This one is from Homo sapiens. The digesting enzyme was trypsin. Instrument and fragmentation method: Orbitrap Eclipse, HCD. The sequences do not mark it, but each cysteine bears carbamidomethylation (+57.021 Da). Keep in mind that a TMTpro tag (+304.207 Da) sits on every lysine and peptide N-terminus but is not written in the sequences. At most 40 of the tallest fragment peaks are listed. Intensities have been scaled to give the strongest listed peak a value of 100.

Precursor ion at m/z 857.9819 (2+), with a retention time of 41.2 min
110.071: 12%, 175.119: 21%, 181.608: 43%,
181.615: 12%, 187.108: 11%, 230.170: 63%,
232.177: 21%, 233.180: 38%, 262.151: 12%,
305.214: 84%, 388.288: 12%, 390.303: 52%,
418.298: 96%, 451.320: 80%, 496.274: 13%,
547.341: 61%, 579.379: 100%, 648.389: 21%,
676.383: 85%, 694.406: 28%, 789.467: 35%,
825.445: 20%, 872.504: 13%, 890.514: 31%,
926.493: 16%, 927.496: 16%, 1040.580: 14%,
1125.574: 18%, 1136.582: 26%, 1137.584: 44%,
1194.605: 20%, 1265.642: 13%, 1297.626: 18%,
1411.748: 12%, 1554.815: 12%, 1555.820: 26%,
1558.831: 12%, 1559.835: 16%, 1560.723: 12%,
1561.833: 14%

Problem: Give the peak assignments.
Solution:
- 451.320: y1
- 579.379: y3
- 694.406: y4
- 825.445: y5
- 926.493: y6
- 418.298: b1
- 547.341: b2
- 676.383: b3
- 789.467: b4
- 890.514: b5
- 1136.582: b7
- 872.504: b5-H2O
- 390.303: a1
- 648.389: a3
- 305.214: tag ion
- 927.496: y6 isotope

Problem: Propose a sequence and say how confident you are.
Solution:
1) LEELTMDGAK, probability 0.99

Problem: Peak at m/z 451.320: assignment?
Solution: m/z 451.320 corresponds to y1, i.e. the last residue (K), charge 1+.

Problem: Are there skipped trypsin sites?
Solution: Missed sites: 0.